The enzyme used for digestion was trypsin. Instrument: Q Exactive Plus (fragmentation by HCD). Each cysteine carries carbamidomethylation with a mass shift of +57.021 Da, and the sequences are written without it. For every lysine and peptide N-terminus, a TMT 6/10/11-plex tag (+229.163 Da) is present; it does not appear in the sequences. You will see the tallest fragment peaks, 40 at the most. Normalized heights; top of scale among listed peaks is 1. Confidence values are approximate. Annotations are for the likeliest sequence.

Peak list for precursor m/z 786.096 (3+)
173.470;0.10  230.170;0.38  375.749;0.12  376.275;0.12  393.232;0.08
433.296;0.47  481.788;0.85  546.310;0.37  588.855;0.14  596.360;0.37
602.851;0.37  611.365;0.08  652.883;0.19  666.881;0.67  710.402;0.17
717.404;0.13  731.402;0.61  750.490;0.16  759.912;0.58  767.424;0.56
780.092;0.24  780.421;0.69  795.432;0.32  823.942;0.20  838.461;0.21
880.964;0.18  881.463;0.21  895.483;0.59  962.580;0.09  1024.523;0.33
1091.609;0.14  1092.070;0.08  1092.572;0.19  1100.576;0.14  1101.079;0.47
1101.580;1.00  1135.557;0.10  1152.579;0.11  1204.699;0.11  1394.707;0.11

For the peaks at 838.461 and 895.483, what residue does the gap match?
They sit 57.022 apart, and that matches glycine (G) (residue mass 57.021).

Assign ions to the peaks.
{"y1 +K": 376.275, "y2 +G": 433.296, "y3 +Y": 596.360, "y4 +N": 710.402, "y5 +G": 767.424, "y6 +A": 838.461, "y7 +G": 895.483, "y8 +E": 1024.523, "y9 +Q": 1152.579, "y11 +EL": 1394.707, "b1 +Y": 393.232, "b2 +K": 750.490, "b2(2+)": 375.749, "b4(2+) +PD": 481.788, "b5 +E": 1091.609, "b5(2+)": 546.310, "b6 +L": 1204.699, "b6(2+)": 602.851, "b7(2+) +Q": 666.881, "b8(2+) +E": 731.402, "b9(2+) +G": 759.912, "b10(2+) +A": 795.432, "b11(2+) +G": 823.942, "b12(2+) +N": 880.964, "y9-17": 1135.557, "p-18(3+)": 780.092, "p-17(3+)": 780.421, "intact tag": 230.170, "b12(2+)+i": 881.463}

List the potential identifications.
- YKPDELQEGAGNYGK (99%)

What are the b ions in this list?
b1, b2, b4, b5, b6, b7, b8, b9, b10, b11 and b12.

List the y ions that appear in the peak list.
y1, y2, y3, y4, y5, y6, y7, y8, y9 and y11.